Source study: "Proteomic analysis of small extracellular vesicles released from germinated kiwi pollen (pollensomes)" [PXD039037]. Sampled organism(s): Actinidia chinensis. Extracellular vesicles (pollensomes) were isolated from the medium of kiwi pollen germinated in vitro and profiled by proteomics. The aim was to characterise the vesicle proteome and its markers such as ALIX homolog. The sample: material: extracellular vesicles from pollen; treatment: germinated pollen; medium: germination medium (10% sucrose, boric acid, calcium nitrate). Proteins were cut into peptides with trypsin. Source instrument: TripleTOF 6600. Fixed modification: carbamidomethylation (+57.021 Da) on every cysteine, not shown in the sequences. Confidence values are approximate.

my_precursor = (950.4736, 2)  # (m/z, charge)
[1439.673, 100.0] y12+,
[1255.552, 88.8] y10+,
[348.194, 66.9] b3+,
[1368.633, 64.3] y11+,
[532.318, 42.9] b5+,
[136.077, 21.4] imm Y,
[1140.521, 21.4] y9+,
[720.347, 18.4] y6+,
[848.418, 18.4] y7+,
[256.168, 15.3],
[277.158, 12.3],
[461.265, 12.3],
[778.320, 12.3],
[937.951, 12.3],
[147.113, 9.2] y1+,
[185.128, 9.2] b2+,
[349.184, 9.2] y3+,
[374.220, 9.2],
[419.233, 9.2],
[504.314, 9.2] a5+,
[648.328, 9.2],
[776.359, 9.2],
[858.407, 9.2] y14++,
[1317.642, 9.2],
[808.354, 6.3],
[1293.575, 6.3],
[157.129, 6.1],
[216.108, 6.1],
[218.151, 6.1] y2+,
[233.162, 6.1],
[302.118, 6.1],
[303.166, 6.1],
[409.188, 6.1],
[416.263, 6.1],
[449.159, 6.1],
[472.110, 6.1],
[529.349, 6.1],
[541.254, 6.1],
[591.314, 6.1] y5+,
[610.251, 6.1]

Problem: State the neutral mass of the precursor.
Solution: 1898.933 Da, calculated as (m/z − 1.00728) × 2.

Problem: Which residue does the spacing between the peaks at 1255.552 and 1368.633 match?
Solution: Subtraction gives 113.081, which matches the residue mass of leucine or isoleucine (L/I) (113.084).

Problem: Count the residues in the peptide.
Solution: It contains 16 residues.

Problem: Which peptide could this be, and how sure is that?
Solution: LAYIALDYEQELEMAK
Reliability: 99%

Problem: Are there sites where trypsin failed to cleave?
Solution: It has none.

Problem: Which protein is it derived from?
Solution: Actin (CEY00_Acc10170, A0A2R6R545), residues 218 to 233.

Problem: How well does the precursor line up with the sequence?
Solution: Expected m/z 950.4741; deviation -0.5 ppm.

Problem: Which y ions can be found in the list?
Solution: y1, y2, y3, y5, y6, y7, y9, y10, y11, y12 and y14.